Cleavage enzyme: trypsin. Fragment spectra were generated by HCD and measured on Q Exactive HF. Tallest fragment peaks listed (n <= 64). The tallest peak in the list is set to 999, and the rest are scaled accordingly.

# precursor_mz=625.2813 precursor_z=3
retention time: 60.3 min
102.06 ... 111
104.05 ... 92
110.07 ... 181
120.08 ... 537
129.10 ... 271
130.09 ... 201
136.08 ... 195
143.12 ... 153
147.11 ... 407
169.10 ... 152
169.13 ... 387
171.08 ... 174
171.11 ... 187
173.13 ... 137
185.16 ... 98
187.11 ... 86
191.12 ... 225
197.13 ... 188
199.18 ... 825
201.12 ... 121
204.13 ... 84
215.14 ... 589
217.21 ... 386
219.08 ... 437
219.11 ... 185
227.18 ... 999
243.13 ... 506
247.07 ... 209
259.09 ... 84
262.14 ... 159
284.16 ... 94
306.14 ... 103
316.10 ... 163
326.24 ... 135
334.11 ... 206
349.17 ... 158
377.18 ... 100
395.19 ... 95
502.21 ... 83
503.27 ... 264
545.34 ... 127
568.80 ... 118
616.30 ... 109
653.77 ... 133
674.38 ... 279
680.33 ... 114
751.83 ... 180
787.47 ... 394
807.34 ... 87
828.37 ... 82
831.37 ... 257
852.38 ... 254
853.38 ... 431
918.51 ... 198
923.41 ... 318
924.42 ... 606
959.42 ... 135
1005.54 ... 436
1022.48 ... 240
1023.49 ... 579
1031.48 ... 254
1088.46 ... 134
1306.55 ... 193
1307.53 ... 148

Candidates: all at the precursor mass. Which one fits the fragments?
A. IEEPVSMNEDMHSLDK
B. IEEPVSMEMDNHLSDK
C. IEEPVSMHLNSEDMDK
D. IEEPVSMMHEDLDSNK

B - IEEPVSMEMDNHLSDK. How many b and y ions match? 7 for A, 10 for B, 8 for C and 7 for D.

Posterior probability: 0.99
Peak annotations:
y1 147.11
y2 262.14
y3 349.17
y7 828.37
y8 959.42
y9 1088.46
y11 1306.55
y11++ 653.77
y13++ 751.83
b2 243.13
y1-H2O 129.10
y1-NH3 130.09
y14-H2O++ 807.34
a2 215.14
internal PVS 284.16
Imm-E 102.06
Imm-M 104.05
Imm-H 110.07
Likely co-fragmented peptide: ILVAGDTMDSVK/2 at m/z 624.83, with b2 227.18, b3 326.24, y6 680.33, y8 852.38, y9 923.41, y10 1022.48